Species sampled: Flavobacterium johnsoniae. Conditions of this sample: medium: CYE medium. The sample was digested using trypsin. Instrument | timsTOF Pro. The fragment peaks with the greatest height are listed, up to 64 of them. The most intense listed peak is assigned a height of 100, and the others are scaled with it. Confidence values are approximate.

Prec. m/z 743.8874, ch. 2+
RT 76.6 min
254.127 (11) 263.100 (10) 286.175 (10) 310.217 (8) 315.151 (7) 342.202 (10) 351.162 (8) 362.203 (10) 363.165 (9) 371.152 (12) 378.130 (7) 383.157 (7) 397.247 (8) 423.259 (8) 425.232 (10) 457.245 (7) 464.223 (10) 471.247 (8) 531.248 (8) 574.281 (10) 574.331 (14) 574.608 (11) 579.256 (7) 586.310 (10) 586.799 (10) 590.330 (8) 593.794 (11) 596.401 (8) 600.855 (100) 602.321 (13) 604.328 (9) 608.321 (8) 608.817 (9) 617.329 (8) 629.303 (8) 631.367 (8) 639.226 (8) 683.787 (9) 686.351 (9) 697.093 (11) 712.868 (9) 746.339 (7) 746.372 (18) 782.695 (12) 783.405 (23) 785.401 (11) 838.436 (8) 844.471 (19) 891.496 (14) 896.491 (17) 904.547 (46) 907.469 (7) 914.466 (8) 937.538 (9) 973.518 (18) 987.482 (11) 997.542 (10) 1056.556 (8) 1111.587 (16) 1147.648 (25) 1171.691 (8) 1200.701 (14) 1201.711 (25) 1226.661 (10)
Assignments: 783.405 [y6] | 896.491 [y7] | 1111.587 [y9] | 997.542 [y8] | 263.100 [b2] | 686.351 [b6-18] | 604.328 [y10-17^2] | 423.259 [y3]
Possible identities:
#1 FDINTIC[+57.0215]SLYLK | fairly confident, 90%
Modified residues: carbamidomethylation on C7
Molecular formula: C68H107N15O20S
Precursor mass error: +4.4 ppm
Backbone bonds with an ion: 6 of 11
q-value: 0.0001
Neutral mass: 1485.760 Da